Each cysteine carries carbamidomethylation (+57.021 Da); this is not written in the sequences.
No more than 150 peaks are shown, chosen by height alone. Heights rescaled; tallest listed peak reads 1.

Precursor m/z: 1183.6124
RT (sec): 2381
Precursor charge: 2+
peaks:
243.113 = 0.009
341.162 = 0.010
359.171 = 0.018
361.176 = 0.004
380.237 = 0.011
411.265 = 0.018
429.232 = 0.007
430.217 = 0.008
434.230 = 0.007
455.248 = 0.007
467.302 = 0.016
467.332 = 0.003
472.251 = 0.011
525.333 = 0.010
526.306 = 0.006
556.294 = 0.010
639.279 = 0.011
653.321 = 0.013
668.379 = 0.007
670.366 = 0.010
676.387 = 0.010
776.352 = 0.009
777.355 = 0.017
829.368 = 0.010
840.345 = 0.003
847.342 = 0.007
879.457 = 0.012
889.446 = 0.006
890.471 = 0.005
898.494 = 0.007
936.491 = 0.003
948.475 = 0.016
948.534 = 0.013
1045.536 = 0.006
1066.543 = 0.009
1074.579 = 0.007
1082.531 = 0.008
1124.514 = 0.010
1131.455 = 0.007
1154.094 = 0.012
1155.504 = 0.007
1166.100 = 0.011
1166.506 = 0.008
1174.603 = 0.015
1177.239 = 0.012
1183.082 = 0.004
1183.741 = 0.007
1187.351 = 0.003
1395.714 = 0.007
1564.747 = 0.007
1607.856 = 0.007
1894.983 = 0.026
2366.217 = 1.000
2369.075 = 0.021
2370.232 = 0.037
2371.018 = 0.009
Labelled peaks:
b3-H2O 341.162
b3 359.171
b4 472.251
b6 668.379
y6 776.352
b9-H2O 879.457
y7 889.446
y18-H2O(2+) 890.471
b10-H2O 936.491
y9 1045.536
p-H2O(2+) 1174.603
y13-NH3 1395.714
y19 1894.983
p 2366.217
Interpretation: AWTIPVGATGPQAAGVIHTDFEK, probability 0.60
Precursor neutral mass: 2365.210 Da

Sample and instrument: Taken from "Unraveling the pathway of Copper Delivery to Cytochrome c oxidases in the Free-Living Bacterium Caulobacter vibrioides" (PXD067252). In terms of species, the sample is from Caulobacter vibrioides NA1000. Recorded for this sample: strain: NA1000; material: whole cells. The digesting enzyme was trypsin. The instrument was timsTOF Pro.